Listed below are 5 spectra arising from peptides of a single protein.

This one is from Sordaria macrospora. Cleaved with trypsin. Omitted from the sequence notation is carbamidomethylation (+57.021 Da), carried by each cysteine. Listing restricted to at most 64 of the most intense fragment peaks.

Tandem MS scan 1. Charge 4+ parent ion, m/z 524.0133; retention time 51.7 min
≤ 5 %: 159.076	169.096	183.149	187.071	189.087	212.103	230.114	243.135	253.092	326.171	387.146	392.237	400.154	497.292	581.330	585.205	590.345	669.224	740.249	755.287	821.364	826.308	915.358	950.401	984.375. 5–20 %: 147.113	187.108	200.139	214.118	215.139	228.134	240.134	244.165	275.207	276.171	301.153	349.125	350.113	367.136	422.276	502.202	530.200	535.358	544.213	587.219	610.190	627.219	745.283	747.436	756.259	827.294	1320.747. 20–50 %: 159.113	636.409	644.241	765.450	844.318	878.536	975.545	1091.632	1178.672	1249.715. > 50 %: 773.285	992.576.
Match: NDHYGGEAASVNLETLFKK
Est. probability: 0.99
Other candidates: -
Explained peaks:
147.113	y1
275.207	y2
422.276	y3
535.358	y4
636.409	y5
765.450	y6
878.536	y7
992.576	y8
1091.632	y9
1178.672	y10
1249.715	y11
1320.747	y12
367.136	b3
530.200	b4
587.219	b5
644.241	b6
773.285	b7
387.146	b7^2+
844.318	b8
915.358	b9
747.436	y6-H2O
975.545	y8-NH3
581.330	y10-NH3^2+
349.125	b3-H2O
350.113	b3-NH3
627.219	b6-NH3
756.259	b7-NH3
826.308	b8-H2O
827.294	b8-NH3
984.375	b10-H2O
502.202	a4
159.076	internal AS
159.113	internal SV-CO
169.096	internal SV-H2O
187.071	internal GE
187.108	internal SV
200.139	internal NL-CO
212.103	internal AAS-H2O
214.118	internal VN
215.139	internal TL
228.134	internal NL
230.114	internal AAS
243.135	internal LE
253.092	internal DH
276.171	internal FK

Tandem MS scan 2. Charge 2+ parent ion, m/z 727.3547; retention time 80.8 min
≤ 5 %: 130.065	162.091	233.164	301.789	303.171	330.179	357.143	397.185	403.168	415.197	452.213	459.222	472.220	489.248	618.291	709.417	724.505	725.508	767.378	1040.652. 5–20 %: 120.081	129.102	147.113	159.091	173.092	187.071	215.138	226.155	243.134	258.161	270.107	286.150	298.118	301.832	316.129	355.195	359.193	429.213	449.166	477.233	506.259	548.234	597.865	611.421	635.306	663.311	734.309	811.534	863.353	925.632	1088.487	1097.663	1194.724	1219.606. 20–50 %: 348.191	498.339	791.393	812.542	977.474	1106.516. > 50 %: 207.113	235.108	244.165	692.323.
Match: SFIEWVGEFDPK
Est. probability: 0.99
Other candidates: -
Explained peaks:
147.113	y1
244.165	y2
359.193	y3
506.259	y4
635.306	y5
692.323	y6
791.393	y7
977.474	y8
1106.516	y9
1219.606	y10
235.108	b2
348.191	b3
477.233	b4
663.311	b5
129.102	y1-H2O
226.155	y2-H2O
330.179	b3-H2O
459.222	b4-H2O
207.113	a2
187.071	internal GE
215.138	internal IE-CO
243.134	internal IE
298.118	internal EW-H2O
316.129	internal EW
397.185	internal EWV-H2O
415.197	internal EWV
429.213	internal IEW
449.166	internal GEFD
472.220	internal EWVG
120.081	immonium F
159.091	immonium W

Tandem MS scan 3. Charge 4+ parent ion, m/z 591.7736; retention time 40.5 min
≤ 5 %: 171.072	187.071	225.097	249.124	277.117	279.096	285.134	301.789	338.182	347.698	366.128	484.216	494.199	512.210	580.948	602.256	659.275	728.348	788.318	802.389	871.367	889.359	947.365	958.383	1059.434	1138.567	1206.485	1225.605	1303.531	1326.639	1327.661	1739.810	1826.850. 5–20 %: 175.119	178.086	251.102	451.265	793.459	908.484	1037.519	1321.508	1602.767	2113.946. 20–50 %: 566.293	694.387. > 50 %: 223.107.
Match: SYDATSHFETSTEDVKDIYR
Est. probability: 0.99
Other candidates: -
Explained peaks:
175.119	y1
338.182	y2
451.265	y3
566.293	y4
694.387	y5
347.698	y5^2+
793.459	y6
908.484	y7
1037.519	y8
1138.567	y9
1225.605	y10
1326.639	y11
728.348	y12^2+
1602.767	y13
1739.810	y14
1826.850	y15
2113.946	y18
251.102	b2
366.128	b3
223.107	a2
187.071	internal DA
225.097	internal SH
249.124	internal FE-CO
277.117	internal FE
279.096	internal YD
285.134	internal HF

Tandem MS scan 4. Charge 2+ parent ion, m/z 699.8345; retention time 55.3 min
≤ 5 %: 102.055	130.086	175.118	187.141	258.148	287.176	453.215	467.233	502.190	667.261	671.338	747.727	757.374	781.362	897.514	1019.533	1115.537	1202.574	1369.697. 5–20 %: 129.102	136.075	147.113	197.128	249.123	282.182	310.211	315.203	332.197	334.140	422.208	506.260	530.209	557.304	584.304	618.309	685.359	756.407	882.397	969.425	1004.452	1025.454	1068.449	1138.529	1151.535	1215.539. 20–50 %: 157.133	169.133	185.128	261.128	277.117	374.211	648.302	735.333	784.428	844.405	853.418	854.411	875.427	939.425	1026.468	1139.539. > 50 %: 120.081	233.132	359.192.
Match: M(ox)ILGDPSYFPDK
Est. probability: 0.99
Other candidates: -
Explained peaks:
147.113	y1
359.192	y3
506.260	y4
853.418	y7
1025.454	y9
1138.529	y10
261.128	b2
374.211	b3
129.102	y1-H2O
130.086	y1-NH3
197.128	b2-CH4SO
310.211	b3-CH4SO
233.132	a2
120.081	immonium F
136.075	immonium Y
Probable co-eluting peptide: AIFEGFSPEM(ox)QK (2+, m/z 700.33): b2 185.128, b3 332.197, y3 422.208, y5 648.302, y6 735.333, y7 882.397, y8 939.425, y10 1215.539

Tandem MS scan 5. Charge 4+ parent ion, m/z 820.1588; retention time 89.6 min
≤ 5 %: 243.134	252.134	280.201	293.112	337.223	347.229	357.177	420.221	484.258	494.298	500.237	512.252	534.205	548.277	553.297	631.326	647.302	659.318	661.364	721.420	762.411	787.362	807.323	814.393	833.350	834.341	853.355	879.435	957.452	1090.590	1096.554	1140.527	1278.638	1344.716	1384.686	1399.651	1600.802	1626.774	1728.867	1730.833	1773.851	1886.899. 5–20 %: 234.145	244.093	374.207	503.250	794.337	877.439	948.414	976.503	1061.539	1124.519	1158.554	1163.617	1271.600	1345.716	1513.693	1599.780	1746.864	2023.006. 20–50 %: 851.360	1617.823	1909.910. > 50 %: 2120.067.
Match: IEEQFM(ox)GPPIPLYEPLEDGRNDNIFISK
Est. probability: 0.99
Other candidates: -
Explained peaks:
234.145	y2
347.229	y3
494.298	y4
721.420	y6
1163.617	y10
1278.638	y11
1617.823	y14
1746.864	y15
1909.910	y16
2023.006	y17
2120.067	y18
243.134	b2
500.237	b4
647.302	b5
794.337	b6
851.360	b7
948.414	b8
1158.554	b10
1600.802	y14-NH3
1728.867	y15-H2O
787.362	b7-CH4SO
833.350	b7-H2O
834.341	b7-NH3
1140.527	b10-H2O
252.134	internal GPP
293.112	internal YE
374.207	internal PLY
503.250	internal PLYE

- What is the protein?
  Rab GDP dissociation inhibitor (SMACR_01701, A0A8S9A132).

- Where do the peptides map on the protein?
  NDHYGGEAASVNLETLFKK (40-58), SFIEWVGEFDPK (152-163), MILGDPSYFPDK (299-310), IEEQFMGPPIPLYEPLEDGRNDNIFISK (397-424), SYDATSHFETSTEDVKDIYR (425-444).

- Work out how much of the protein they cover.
  Of the 465 residues in the protein, the peptides cover 91, or 20%.